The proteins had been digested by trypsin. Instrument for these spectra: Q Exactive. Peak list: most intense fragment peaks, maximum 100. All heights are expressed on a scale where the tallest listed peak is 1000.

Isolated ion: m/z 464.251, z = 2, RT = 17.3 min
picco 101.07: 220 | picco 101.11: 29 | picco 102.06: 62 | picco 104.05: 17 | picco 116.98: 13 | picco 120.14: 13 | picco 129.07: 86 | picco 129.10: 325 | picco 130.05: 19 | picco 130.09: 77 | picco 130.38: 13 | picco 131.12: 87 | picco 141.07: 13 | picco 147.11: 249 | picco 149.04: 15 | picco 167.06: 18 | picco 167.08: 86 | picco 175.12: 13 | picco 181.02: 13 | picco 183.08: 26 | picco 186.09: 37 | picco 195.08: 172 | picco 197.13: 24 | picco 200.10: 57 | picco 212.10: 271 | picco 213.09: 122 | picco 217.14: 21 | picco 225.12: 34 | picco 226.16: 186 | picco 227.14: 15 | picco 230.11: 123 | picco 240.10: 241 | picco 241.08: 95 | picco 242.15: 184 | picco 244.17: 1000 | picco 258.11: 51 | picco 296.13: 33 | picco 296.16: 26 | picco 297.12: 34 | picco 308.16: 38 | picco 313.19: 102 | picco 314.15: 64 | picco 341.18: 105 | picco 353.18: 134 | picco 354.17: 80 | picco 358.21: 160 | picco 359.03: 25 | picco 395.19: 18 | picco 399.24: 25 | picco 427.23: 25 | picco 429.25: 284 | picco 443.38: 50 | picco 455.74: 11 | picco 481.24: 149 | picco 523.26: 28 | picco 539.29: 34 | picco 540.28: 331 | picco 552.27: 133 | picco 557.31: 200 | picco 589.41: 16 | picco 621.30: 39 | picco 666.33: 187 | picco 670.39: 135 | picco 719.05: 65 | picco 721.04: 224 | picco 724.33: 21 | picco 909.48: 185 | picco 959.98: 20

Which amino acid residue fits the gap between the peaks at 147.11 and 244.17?
Delta = 97.06; match: proline (P) (residue mass 97.05).

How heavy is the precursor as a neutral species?
Mass (neutral) 926.487 Da, computed as (m/z − 1.00728) × 2.

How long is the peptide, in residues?
Peptide length = 8 residues.

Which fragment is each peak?
y1 +K 147.11 | y2 +P 244.17 | y3 +N 358.21 | y4 +A 429.25 | y5 +Q 557.31 | y6 +L 670.39 | b2 +QE 258.11 | y1-H2O 129.10 | y1-NH3 130.09 | y2-H2O 226.16 | y2-NH3 227.14 | y3-NH3 341.18 | y5-NH3 540.28 | b2-H2O 240.10 | b2-NH3 241.08 | b3-H2O 353.18 | b3-NH3 354.17 | b4-H2O 481.24 | b5-H2O 552.27 | b6-H2O 666.33 | a1 101.07 | a2 230.11 | int(AN) 186.09 | int(QA) 200.10 | int(NP) 212.10 | int(LQ) 242.15 | int(LQA) 313.19 | int(QAN) 314.15 | int(LQAN) 427.23 | imm(K) 101.11 | imm(E) 102.06

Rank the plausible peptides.
QELQANPK - 99%

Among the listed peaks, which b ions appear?
b2.

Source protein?
Tetratricopeptide repeat protein (TPHV1_20137, A0A0B7GXE6, Treponema phagedenis), residues 64 to 71 (shared; other genes: 1).

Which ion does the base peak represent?
The signal at m/z 244.17 is annotated y2: the last 2 residues (PK), charge 1+.